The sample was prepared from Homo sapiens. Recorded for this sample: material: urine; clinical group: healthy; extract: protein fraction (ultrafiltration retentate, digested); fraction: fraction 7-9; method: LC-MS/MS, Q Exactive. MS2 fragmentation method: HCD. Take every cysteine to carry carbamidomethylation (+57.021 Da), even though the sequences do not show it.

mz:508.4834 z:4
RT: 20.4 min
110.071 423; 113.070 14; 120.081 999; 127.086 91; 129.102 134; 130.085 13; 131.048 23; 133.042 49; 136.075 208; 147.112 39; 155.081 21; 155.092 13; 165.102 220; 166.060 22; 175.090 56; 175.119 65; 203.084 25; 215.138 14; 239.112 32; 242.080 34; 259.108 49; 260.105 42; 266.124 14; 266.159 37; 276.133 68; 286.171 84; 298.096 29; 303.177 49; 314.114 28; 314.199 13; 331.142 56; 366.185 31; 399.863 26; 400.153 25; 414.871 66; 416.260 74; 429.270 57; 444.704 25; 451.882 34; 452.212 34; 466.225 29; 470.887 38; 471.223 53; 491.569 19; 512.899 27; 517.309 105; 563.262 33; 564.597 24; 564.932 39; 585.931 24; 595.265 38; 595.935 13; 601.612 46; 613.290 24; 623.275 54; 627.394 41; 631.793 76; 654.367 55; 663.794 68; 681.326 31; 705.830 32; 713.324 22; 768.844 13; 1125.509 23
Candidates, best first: {"FQAMQVHCNNM(ox)HTLGAR": "secure, 99%"}
Elemental formula: C83H131N29O25S3 | Cleavages seen: 10 of 16 | From protein: Epithelial discoidin domain-containing receptor 1 (DDR1, Q08345) | Position in protein: 280-296 | Observed mass: 2029.904 Da
Peak identities:
| m/z | ion |
|---|---|
| 120.081 | F immonium |
| 110.071 | H immonium |
| 517.309 | y5 |
| 631.793 | y11-CH4SO++ |
| 416.260 | y4 |
| 276.133 | b2 |
| 663.794 | y11++ |
| 175.119 | y1 |
| 175.090 | internal-AM-CO |
| 331.142 | internal-QAM |
| 654.367 | y6 |
| 259.108 | b2-NH3 |
| 303.177 | y3 |
| 133.042 | C(cam) immonium |
| 260.105 | internal-MQ |
| 595.265 | y10++ |
| 563.262 | y10-CH4SO++ |
| 239.112 | internal-HT |
| 681.326 | y12-CH4SO++ |
| 298.096 | internal-HC |
| 203.084 | internal-AM |
| 585.931 | y15+++ |
| 713.324 | y12++ |
| 215.138 | internal-TL |
| 768.844 | y13-NH3++ |
| 595.935 | b15+++ |